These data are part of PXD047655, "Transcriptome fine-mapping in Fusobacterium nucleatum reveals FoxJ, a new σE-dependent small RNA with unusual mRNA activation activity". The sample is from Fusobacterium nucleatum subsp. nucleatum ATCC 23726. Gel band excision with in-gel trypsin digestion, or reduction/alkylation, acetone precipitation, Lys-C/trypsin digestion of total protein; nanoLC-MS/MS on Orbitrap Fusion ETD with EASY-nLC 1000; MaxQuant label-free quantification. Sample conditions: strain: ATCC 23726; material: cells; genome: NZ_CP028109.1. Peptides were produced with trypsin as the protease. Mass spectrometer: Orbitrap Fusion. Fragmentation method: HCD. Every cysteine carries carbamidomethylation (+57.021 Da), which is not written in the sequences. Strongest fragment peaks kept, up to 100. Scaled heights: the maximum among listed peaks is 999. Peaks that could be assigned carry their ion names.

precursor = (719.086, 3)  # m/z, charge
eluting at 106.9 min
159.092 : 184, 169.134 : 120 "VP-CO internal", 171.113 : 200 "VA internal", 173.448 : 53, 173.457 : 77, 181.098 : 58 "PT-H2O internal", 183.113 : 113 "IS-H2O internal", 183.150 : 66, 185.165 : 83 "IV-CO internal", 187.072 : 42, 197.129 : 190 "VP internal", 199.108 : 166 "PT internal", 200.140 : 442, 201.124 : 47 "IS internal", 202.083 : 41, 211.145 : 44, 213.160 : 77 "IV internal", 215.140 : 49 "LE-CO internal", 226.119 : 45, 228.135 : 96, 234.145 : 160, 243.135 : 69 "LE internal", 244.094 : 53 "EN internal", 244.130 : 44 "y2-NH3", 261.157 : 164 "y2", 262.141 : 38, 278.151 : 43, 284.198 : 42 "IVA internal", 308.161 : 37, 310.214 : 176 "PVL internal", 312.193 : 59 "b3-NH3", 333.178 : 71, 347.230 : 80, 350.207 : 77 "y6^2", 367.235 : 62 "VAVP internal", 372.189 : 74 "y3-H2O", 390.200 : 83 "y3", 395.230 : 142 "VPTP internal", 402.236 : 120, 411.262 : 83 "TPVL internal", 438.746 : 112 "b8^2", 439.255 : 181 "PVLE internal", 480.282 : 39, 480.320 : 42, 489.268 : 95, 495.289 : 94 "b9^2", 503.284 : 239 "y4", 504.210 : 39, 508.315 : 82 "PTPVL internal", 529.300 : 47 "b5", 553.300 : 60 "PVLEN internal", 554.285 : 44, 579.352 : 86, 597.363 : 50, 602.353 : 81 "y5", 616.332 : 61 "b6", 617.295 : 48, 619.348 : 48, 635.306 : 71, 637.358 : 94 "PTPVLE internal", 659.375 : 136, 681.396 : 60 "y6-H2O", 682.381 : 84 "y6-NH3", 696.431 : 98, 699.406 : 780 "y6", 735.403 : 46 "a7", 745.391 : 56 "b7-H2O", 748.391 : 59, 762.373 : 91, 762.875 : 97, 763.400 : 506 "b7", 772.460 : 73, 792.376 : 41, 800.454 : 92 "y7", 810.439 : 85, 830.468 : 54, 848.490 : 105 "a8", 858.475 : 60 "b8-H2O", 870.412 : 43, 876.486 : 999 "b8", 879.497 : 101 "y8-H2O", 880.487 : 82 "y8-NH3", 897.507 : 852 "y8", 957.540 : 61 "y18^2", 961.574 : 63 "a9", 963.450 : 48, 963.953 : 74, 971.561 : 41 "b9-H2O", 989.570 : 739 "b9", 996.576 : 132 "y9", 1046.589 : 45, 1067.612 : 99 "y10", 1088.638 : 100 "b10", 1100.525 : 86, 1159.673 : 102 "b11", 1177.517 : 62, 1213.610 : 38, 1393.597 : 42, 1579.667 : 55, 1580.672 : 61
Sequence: KISEASFIIVAVPTPVLENK
Match probability: 99%
Modifications: none
Elemental formula: C100H167N23O29
Calculated mass: 2154.2300 Da
Share of listed intensity explained: 71%
Bonds covered: 15 of 19
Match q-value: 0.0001
Taxon: Fusobacterium nucleatum
Precursor neutral mass: 2154.236 Da
Order not shown by the fragments: K1-I2, S3-A5, N19-K20